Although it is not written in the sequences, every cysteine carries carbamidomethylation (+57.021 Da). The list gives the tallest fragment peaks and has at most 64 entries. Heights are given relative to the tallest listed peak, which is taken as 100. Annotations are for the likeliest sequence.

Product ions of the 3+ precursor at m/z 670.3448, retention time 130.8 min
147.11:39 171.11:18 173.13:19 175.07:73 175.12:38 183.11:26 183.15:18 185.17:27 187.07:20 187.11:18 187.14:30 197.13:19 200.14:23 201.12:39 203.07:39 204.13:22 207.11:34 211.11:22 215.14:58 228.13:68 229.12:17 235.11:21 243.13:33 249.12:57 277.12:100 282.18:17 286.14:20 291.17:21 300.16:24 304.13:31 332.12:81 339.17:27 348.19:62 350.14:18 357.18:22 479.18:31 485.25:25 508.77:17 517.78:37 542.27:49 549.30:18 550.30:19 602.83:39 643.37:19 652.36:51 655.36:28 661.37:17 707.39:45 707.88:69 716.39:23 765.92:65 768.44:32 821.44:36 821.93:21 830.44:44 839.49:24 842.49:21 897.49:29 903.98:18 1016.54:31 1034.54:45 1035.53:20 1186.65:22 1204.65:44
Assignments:
mz,ion
147.11,y1
204.13,y2
291.17,y3
348.19,y4
485.25,y5
542.27,y6
655.36,y7
768.44,y8
897.49,y9
1034.54,y10
517.78,y10^2+
1204.65,y12
602.83,y12^2+
652.36,y13^2+
716.39,y14^2+
765.92,y15^2+
830.44,y16^2+
903.98,y17^2+
203.07,b2
350.14,b3
479.18,b4
187.11,y2-NH3
1016.54,y10-H2O
508.77,y10-H2O^2+
1186.65,y12-H2O
707.39,y14-H2O^2+
707.88,y14-NH3^2+
821.44,y16-H2O^2+
821.93,y16-NH3^2+
332.12,b3-H2O
175.07,a2
171.11,internal-GL
200.14,internal-VQ-CO
201.12,internal-EV-CO
207.11,internal-SF-CO
211.11,internal-EV-H2O
215.14,internal-EL-CO
228.13,internal-VQ
229.12,internal-EV
235.11,internal-SF
243.13,internal-EL
249.12,internal-FE-CO
277.12,internal-FE
339.17,internal-EVQ-H2O
357.18,internal-EVQ
Leading candidate: DSFEVQVGLHELLGHGSGK, very high
Chemical formula: C88H137N25O29 | Precursor mass error: +5.6 ppm | Matched intensity: 80% | Bonds covered: 16 of 18 | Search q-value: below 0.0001 | From protein: Dipeptidyl peptidase 3 (dpt-1, G5ECW7) | Organism: Caenorhabditis elegans | Observed mass: 2008.013 Da

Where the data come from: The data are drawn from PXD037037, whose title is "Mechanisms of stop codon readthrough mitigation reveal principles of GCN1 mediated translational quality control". The study covers Caenorhabditis elegans and Homo sapiens. The proteins had been digested by trypsin. Fragment spectra were generated by HCD and measured on Q Exactive HF.